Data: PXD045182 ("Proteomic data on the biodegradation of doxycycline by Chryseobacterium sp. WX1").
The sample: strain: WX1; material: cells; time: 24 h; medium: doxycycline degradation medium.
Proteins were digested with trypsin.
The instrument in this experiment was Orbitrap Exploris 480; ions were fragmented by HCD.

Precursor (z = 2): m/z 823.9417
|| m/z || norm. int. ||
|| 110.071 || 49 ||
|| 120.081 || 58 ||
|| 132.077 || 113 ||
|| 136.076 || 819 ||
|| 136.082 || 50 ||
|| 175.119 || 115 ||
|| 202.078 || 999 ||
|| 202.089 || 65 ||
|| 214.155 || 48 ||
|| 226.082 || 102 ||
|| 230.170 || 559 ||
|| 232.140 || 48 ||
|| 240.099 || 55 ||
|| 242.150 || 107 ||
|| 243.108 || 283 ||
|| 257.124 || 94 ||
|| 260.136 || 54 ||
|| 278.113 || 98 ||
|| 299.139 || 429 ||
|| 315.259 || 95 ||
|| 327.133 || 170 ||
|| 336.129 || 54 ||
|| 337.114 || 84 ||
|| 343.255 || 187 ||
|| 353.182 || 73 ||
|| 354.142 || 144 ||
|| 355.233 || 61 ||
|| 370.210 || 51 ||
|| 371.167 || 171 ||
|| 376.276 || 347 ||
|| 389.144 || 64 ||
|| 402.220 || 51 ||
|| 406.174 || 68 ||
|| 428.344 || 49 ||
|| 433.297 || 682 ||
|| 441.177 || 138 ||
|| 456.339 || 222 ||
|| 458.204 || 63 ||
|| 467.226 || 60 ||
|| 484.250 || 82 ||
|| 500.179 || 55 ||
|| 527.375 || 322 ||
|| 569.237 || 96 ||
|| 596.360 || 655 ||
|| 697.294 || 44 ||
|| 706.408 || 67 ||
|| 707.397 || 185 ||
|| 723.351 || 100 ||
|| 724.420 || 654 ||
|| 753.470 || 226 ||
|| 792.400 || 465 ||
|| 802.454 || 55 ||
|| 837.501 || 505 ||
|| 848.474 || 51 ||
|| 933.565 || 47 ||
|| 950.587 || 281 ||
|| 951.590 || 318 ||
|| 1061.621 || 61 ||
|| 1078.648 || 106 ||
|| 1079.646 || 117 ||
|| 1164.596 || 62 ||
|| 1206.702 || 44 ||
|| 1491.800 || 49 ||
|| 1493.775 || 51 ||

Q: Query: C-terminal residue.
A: Lysine, K.

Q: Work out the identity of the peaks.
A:
376.276 → y1 +K(+229.16)
433.297 → y2 +G
596.360 → y3 +Y
724.420 → y4 +Q
837.501 → y5 +I
950.587 → y6 +L
1078.648 → y7 +Q
1206.702 → y8 +Q
327.133 → b2 +YY
441.177 → b3 +N
569.237 → b4 +Q
697.294 → b5 +Q
706.408 → y4-H2O
707.397 → y4-NH3
933.565 → y6-NH3
1061.621 → y7-NH3
299.139 → a2
214.155 → internal-QL-CO
242.150 → internal-QL
243.108 → internal-NQ
257.124 → internal-QQ
278.113 → internal-YN
355.233 → internal-QLI
370.210 → internal-QQL
371.167 → internal-NQQ
406.174 → internal-YNQ
484.250 → internal-NQQL
136.076 → Y immonium
230.170 → whole tag
951.590 → y6+i
1079.646 → y7+i

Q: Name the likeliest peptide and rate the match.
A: YYNQQLIQYGK(+229.16) [0.99]

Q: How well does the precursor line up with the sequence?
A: That is an error of +1.3 ppm, since the calculated m/z is 823.9406.

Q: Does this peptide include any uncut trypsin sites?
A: Count: 0.

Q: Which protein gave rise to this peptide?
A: 4-alpha-glucanotransferase (EU348_19770, A0A411DSE1, Chryseobacterium indologenes), residues 783 to 793.